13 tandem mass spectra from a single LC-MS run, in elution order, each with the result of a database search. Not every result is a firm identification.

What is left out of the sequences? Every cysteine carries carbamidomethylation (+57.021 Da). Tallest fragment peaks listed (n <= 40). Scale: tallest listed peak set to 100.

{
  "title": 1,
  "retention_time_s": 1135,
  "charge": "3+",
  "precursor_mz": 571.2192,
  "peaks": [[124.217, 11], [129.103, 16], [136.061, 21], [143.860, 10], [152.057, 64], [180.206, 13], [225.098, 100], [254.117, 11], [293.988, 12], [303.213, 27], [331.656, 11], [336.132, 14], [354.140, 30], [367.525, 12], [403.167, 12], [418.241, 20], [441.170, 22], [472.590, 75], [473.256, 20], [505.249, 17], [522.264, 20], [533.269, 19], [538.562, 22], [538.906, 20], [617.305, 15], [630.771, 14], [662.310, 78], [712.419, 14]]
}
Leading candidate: SHESPS(ph)DTEEDDRK [leaning] or SHESPSDT(ph)EEDDRK [doubtful] or SHES(ph)PSDTEEDDRK [doubtful]
Positional isomers that this scan does not fully resolve.
Fragment matches (top candidate):
y1-H2O	129.103
b2	225.098
y2	303.213
y5++	331.656
b3-H2O	336.132
b3	354.140
y3	418.241
b4	441.170
y4	533.269
precursor-H3PO4+++	538.562
y11-H3PO4++	630.771
y5	662.310

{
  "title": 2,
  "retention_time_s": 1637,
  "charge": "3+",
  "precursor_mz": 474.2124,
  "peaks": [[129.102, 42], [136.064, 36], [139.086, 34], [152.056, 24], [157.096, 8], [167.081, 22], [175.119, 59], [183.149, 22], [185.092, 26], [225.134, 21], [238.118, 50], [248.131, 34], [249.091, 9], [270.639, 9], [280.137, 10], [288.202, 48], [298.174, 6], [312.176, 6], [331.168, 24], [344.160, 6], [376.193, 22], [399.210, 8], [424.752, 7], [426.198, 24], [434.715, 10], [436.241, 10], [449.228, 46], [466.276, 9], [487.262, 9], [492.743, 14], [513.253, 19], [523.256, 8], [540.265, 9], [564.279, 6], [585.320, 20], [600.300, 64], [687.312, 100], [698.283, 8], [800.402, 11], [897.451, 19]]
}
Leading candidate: S(ph)PATSPISSNSHR [fairly confident]
Fragment matches:
internal SP-CO	157.096
b2-H3PO4	167.081
y1	175.119
internal SP	185.092
b3-H3PO4	238.118
internal SPI	298.174
y2	312.176
y6++	344.160
y3	399.210
b5-H3PO4	426.198
y8++	449.228
y9++	492.743
y4	513.253
b6-H3PO4	523.256
y6	687.312
y7	800.402
y8	897.451

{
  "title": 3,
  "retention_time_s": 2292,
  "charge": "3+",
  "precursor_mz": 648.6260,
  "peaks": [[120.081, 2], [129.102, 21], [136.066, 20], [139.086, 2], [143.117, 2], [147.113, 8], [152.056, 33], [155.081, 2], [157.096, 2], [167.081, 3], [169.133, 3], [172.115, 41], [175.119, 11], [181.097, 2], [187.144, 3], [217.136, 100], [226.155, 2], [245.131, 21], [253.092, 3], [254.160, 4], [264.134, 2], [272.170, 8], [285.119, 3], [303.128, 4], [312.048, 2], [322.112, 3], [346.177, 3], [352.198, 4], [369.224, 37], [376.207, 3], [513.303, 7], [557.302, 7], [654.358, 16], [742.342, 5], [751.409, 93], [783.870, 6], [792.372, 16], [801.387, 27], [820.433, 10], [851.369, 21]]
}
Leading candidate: MITNSLNHDS(ph)PPSTPPR [confident]
Fragment matches:
y1	175.119
a2	217.136
b2	245.131
internal HD	253.092
y2-H2O	254.160
y2	272.170
internal TNS-H2O	285.119
internal TNS	303.128
b3	346.177
y3-NH3	352.198
y3	369.224
y7++	376.207
y5	557.302
y6	654.358
y7	751.409
y15-H3PO4++	801.387
y8-H3PO4	820.433

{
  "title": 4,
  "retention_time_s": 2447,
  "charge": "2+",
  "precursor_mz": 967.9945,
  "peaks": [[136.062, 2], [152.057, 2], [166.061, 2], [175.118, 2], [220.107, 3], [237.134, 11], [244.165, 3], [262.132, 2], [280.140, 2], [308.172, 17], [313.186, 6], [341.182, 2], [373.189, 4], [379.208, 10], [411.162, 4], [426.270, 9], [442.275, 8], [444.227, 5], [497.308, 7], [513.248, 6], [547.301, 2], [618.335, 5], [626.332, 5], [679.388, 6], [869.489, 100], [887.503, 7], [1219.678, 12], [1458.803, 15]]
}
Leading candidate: VHAAPAAPSATALPAS(ph)PVAR [fairly confident]
Fragment matches:
y1	175.118
b2	237.134
internal HAA	280.140
b3	308.172
b4	379.208
y4	442.275
b6	547.301
b7	618.335
y7-H3PO4	679.388
y13-H3PO4	1219.678
y16-H3PO4	1458.803

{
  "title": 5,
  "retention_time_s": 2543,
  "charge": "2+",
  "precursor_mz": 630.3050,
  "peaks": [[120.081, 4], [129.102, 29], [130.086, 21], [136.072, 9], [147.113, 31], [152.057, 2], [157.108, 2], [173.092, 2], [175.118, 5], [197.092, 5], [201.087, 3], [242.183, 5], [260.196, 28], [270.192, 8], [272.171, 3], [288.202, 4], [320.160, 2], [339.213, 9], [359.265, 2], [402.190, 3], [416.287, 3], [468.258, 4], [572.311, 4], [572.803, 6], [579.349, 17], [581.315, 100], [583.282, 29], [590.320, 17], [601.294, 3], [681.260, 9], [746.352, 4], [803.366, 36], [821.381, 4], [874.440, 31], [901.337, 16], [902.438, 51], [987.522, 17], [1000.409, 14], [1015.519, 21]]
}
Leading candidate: RLS(ph)EDYGVLK [confident]
Fragment matches:
y1-H2O	129.102
y1-NH3	130.086
y1	147.113
y2	260.196
b2	270.192
internal YGV	320.160
b3-H3PO4	339.213
y3	359.265
b7-H3PO4++	402.190
y4	416.287
b4-H3PO4	468.258
y5	579.349
precursor-H3PO4++	581.315
b5-H3PO4	583.282
b5	681.260
b6-H3PO4	746.352
b7-H3PO4	803.366
b7	901.337
b8-H3PO4	902.438
b8	1000.409
b9-H3PO4	1015.519

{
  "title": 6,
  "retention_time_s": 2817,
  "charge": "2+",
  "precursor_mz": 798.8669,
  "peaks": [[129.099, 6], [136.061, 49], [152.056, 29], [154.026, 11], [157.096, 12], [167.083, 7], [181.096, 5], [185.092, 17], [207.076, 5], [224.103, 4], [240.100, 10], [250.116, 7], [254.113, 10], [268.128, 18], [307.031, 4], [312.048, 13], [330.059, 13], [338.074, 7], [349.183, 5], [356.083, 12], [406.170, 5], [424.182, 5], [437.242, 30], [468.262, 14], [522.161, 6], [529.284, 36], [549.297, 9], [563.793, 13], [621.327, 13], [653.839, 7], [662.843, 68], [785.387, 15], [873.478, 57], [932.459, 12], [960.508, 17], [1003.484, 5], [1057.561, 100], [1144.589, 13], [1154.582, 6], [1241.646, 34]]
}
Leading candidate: SST(ph)PSPSPLNLSSSR [leaning] or S(ph)STPSPSPLNLSSSR [doubtful] or SS(ph)TPSPSPLNLSSSR [doubtful]
Positional isomers that this scan does not fully resolve.
Fragment matches (top candidate):
internal PS-CO	157.096
internal PS-H2O	167.083
internal PS	185.092
b3-H2O	338.074
y3	349.183
b3	356.083
y8++	437.242
b5-H2O	522.161
y10++	529.284
y5	549.297
y11-H2O++	563.793
y12++	621.327
y13-H3PO4++	662.843
y8	873.478
y9	960.508
y10	1057.561
y11	1144.589
y12	1241.646

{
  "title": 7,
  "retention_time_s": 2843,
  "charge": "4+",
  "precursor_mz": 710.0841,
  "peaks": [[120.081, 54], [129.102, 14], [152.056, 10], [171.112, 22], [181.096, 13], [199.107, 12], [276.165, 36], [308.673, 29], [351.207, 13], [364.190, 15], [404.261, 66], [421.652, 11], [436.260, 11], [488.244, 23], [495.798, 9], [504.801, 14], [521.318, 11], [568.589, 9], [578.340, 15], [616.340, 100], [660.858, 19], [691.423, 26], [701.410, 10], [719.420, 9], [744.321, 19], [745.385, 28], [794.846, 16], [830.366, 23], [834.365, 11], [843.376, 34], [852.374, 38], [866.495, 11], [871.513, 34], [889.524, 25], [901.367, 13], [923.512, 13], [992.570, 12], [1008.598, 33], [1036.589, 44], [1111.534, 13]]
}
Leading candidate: no peptide assigned

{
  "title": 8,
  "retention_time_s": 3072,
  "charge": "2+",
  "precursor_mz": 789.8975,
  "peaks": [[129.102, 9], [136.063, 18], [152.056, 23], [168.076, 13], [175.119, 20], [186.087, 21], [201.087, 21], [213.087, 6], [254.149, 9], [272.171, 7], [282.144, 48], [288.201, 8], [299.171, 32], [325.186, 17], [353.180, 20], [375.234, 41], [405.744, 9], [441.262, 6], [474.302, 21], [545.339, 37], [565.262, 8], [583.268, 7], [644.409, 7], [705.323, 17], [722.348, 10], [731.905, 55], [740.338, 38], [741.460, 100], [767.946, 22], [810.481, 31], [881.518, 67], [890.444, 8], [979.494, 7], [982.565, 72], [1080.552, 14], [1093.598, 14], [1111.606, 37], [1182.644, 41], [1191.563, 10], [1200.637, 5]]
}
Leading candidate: QGLAETAS(ph)PVAVSLR [confident]
Fragment matches:
b2-H2O	168.076
y1	175.119
b2	186.087
internal AE	201.087
b3-NH3	282.144
y2	288.201
b3	299.171
b4-NH3	353.180
y3	375.234
y8-H3PO4++	405.744
y9-H3PO4++	441.262
y4	474.302
y5	545.339
b6-NH3	583.268
y6	644.409
y7	741.460
y8-H3PO4	810.481
y9-H3PO4	881.518
y8-H2O	890.444
y9	979.494
y10-H3PO4	982.565
y10	1080.552
y11-H3PO4	1111.606
y12-H3PO4	1182.644
y11-H2O	1191.563

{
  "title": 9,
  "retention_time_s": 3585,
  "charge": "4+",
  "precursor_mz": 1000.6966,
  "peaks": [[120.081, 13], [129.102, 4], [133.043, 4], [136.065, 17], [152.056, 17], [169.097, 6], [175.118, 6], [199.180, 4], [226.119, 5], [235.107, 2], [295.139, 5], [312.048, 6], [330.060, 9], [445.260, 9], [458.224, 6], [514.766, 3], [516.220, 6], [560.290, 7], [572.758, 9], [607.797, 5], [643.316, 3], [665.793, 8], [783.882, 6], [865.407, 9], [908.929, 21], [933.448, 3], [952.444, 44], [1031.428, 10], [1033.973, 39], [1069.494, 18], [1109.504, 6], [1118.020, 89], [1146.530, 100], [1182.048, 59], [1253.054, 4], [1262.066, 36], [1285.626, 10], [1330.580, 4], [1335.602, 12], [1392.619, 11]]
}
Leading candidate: LLQHS(ph)SNGNLADFCAGPAYSSYSTLTGSLTMDDNRR [tentative] or LLQHSS(ph)NGNLADFCAGPAYSSYSTLTGSLTMDDNRR [tentative]
Positional isomers that this scan does not fully resolve.
Fragment matches (top candidate):
imm F	120.081
imm C(cam)	133.043
internal PA	169.097
y1	175.118
a2	199.180
internal AGP	226.119
internal AY	235.107
y3	445.260
b9++	516.220
y4	560.290
b10++	572.758
b12++	665.793
y14++	783.882
y15++	865.407
y16++	908.929
b9-H3PO4	933.448
y17++	952.444
b9	1031.428
y18++	1033.973
y19++	1069.494
y20-NH3++	1109.504
y20++	1118.020
y21++	1146.530
y22++	1182.048
y23-H2O++	1253.054
y23++	1262.066
b12	1330.580
y24++	1335.602

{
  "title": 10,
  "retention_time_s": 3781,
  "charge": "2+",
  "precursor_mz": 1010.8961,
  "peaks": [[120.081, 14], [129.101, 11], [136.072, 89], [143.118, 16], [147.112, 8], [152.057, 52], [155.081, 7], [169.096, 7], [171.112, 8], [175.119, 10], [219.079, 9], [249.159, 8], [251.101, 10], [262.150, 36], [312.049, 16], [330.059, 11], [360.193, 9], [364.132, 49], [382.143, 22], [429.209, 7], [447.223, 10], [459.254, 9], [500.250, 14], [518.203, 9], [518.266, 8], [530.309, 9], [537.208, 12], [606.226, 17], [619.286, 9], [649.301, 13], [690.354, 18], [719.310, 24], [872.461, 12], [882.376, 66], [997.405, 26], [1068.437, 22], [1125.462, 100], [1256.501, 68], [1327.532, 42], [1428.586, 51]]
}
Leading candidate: MSYLTAMGADYLS(ph)CDSR [confident]
Fragment matches:
y1	175.119
b2	219.079
internal SY	251.101
y2	262.150
b3-H2O	364.132
b3	382.143
y4	537.208
y5-H3PO4	606.226
b6-H2O	649.301
y6-H3PO4	719.310
y7-H3PO4	882.376
y8-H3PO4	997.405
y9-H3PO4	1068.437
y10-H3PO4	1125.462
y11-H3PO4	1256.501
y12-H3PO4	1327.532
y13-H3PO4	1428.586

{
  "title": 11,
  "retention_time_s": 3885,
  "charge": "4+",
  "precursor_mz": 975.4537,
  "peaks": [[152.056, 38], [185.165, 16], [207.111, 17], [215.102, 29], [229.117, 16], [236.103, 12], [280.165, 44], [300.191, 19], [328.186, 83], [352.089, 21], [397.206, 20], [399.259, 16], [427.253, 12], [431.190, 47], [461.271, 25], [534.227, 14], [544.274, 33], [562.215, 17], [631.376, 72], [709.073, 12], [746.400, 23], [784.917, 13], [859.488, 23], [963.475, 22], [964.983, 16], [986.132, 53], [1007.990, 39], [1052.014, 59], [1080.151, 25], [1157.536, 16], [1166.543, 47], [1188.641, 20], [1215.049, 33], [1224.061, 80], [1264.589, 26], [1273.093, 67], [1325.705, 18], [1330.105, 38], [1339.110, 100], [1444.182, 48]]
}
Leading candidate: VDLVSFPSS(ph)PIMVDNDSSGTSDKDHSEILDGISNIK [leaning] or VDLVSFPS(ph)SPIMVDNDSSGTSDKDHSEILDGISNIK [doubtful] or VDLVS(ph)FPSSPIMVDNDSSGTSDKDHSEILDGISNIK [doubtful]
Positional isomers that this scan does not fully resolve.
Fragment matches (top candidate):
b2	215.102
internal DL	229.117
a3	300.191
b3	328.186
internal PSS(ph)	352.089
a4	399.259
b4	427.253
y4	461.271
y6	631.376
y7	746.400
y14++	784.917
y8	859.488
y18++	964.983
y20++	1052.014
y30+++	1080.151
y22-H2O++	1157.536
y22++	1166.543
y11	1188.641
y23-H2O++	1215.049
y23++	1224.061
y24-H2O++	1264.589
y12	1325.705
y25-H2O++	1330.105
y25++	1339.110
y27++	1444.182

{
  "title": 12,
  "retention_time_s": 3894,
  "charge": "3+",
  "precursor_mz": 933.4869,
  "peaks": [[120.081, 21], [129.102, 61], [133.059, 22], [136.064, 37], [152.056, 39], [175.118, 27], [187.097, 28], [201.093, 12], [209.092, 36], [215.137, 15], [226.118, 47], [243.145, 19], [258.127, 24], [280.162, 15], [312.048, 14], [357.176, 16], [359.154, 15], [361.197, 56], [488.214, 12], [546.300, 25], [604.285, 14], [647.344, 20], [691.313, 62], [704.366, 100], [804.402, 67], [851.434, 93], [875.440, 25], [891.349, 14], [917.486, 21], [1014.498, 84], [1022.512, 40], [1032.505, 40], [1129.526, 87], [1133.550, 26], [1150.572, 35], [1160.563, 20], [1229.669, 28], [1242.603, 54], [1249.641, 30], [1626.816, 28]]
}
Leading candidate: NKPLS(ph)PIKLTPTSVLDYFGTGSVQR [leaning] or NKPLSPIKLT(ph)PTSVLDYFGTGSVQR [doubtful]
Positional isomers that this scan does not fully resolve.
Fragment matches (top candidate):
imm F	120.081
y1	175.118
internal LT	215.137
b2-NH3	226.118
b2	243.145
y5	546.300
y6	647.344
y7	704.366
y8	851.434
y9	1014.498
y10	1129.526
y23-H3PO4++	1229.669
y11	1242.603
y15	1626.816

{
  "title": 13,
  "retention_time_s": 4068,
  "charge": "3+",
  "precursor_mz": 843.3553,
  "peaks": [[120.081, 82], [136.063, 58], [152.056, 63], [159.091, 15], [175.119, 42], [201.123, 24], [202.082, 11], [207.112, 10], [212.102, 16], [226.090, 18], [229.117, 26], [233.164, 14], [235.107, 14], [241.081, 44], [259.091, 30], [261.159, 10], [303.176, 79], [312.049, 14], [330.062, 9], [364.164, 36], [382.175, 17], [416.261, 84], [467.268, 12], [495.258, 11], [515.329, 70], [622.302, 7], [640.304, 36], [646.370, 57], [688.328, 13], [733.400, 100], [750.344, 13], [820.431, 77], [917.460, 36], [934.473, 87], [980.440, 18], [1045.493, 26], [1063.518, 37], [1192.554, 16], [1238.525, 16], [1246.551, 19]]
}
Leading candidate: FSFLAS(ph)DTEEEEENSSMVLGAR [fairly confident] or FSFLASDT(ph)EEEEENSSMVLGAR [doubtful]
Positional isomers that this scan does not fully resolve.
Fragment matches (top candidate):
imm F	120.081
y1	175.119
internal NS	202.082
a2	207.112
internal FL-CO	233.164
b2	235.107
internal EE-H2O	241.081
internal EE	259.091
internal FL	261.159
y3	303.176
b3-H2O	364.164
b3	382.175
y4	416.261
b4	495.258
y5	515.329
y6	646.370
y7	733.400
b7-H3PO4	750.344
y8	820.431
y9	934.473
b9-H3PO4	980.440
y10	1063.518
y11	1192.554
b11-H3PO4	1238.525

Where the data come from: Species of origin: Homo sapiens. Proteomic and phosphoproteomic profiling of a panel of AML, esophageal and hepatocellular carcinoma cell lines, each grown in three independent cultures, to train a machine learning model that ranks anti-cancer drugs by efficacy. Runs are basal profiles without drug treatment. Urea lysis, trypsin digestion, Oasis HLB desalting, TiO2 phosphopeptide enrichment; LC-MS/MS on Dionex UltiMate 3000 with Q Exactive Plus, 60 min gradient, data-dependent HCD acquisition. The sample: material: cancer cell line. Enzyme: trypsin. Instrument: Q Exactive Plus.